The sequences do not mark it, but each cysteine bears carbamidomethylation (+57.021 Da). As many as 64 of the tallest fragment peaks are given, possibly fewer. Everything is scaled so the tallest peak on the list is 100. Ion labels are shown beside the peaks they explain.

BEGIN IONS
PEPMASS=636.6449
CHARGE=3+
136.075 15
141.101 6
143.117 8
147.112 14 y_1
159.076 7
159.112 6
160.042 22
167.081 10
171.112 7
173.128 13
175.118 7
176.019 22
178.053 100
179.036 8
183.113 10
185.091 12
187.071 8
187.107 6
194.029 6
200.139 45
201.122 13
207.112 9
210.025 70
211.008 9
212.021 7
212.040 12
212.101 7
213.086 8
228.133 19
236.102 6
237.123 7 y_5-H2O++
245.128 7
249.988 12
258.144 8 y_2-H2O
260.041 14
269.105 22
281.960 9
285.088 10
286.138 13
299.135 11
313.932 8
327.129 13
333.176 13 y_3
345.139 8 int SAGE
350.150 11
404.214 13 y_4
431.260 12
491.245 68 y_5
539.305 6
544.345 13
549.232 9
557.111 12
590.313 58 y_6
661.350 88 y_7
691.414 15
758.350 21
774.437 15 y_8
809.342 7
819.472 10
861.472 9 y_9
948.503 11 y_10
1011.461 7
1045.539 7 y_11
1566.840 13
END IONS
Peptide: GNIMMTQSPSSLAVSAGEK
Match probability: 99%
Alternative assignments: none close
PTMs: none
Molecular formula: C78H134N22O29S2
Precursor error: +0.0 ppm
Share of listed intensity explained: 30%
Bond coverage: 10 of 18
Protein's organism: Mus musculus
Peptide ends: one end was not made by the enzyme

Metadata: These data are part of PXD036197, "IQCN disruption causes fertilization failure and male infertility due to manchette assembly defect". The sample was obtained from Mus musculus. The study examines how loss of the IQ-motif protein IQCN causes sperm head defects and fertilization failure. Calmodulin was immunoprecipitated from testes of wild-type and Iqcn knockout mice (two per group) and co-precipitated proteins were quantified label-free by LC-MS to find calmodulin-binding proteins altered by IQCN loss. Recorded for this sample: strain: C57BL/6J; material: testis; time: 8 weeks of age; extract: calmodulin immunoprecipitation eluate. Enzyme used for proteolysis: trypsin. For these measurements the instrument was Q Exactive HF. Note that fragments of known charge are reported as if singly charged.